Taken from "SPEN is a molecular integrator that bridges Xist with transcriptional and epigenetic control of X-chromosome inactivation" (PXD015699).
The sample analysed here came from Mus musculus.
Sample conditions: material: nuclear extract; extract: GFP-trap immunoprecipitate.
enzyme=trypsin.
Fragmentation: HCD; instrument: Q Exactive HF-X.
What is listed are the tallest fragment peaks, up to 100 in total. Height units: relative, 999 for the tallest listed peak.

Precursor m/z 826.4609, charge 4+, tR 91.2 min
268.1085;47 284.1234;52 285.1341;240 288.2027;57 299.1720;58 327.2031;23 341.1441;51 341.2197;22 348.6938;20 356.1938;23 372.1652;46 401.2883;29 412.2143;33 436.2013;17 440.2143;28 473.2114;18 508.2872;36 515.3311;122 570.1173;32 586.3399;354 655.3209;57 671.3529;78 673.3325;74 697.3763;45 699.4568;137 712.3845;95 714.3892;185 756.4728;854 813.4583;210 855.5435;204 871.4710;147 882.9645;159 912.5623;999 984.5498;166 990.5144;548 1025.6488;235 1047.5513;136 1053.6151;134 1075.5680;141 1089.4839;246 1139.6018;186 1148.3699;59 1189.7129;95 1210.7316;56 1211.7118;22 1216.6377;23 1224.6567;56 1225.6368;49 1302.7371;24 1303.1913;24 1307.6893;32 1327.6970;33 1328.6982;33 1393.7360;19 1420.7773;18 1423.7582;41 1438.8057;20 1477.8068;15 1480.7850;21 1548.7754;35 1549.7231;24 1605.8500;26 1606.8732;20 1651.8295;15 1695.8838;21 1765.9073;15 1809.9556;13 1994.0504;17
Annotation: y9+ at 912.5623; y7+ at 756.4728; b19++ at 990.5144; b10+ at 1089.4839; b2+ at 285.1341; y10+ at 1025.6488; y8+ at 855.5435; b22++ at 1139.6018; b16++ at 882.9645; b21++ at 1075.5680; y6+ at 699.4568; y4+ at 515.3311; b6+ at 673.3325; int(LGQ) at 299.1720; b6-H2O+ at 655.3209; y2+ at 288.2027; b24++ at 1224.6567; y12+ at 1210.7316; b3+ at 372.1652; y3+ at 401.2883; int(LGVG) at 327.2031; int(GLGQ) at 356.1938; int(NLL) at 341.2197; b4+ at 473.2114; b8-H2O++ at 436.2013; b15+ at 1651.8295
Match: FHSTSISEAEPPRVLITGGLGQLGVGLANLLR [confident]
Modifications: none
Theoretical neutral mass: 3301.8147 Da
Mass error: -0.0 ppm
Matched intensity: 64%
Backbone bonds with an ion: 18 of 31
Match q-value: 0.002
Taxon: Mus musculus
Measured neutral mass: 3301.814 Da